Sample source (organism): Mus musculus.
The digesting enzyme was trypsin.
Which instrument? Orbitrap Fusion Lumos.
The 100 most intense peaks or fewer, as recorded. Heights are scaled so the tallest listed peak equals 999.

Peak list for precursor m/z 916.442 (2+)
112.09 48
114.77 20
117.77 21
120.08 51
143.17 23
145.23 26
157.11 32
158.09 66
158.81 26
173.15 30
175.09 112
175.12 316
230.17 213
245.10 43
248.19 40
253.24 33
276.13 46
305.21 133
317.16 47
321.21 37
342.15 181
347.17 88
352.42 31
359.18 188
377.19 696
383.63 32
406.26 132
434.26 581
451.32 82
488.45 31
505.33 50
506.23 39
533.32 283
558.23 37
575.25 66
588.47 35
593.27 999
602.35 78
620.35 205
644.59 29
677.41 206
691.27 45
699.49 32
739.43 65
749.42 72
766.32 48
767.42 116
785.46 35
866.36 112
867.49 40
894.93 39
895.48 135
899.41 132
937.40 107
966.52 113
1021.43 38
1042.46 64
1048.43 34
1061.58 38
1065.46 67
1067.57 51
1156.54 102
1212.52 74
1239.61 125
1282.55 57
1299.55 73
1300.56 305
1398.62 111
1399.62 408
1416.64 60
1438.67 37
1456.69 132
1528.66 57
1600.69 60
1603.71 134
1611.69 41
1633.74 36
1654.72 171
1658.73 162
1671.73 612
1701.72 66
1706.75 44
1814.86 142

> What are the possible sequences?
[+304.2071]-EVSFQATGDSEW[+15.9949]R
Assignment confidence: 0.90

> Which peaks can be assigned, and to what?
593.27 y4, 377.19 y2, 434.26 b1, 175.12 y1, 533.32 b2, 620.35 b3, 359.18 y2-H2O, 895.48 b5, 305.21 intact tag, 406.26 a1, 1239.61 b9, 767.42 b4, 966.52 b6, 866.36 y7, 1398.62 y12, 937.40 y8, 602.35 b3-H2O, 1212.52 y10, 1299.55 y11, 749.42 b4-H2O, 1065.46 y9, 158.09 y1-NH3, 575.25 y4-H2O, 739.43 a4, 120.08 imm. F, 1067.57 b7, 505.33 a2, 112.09 imm. R-NH3, 276.13 internal FQ, 867.49 a5, 506.23 y3, 1438.67 b11-NH3, 1048.43 y9-NH3, 157.11 y1-H2O

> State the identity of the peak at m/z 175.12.
m/z 175.12: y1, the last residue (R), charge 1+.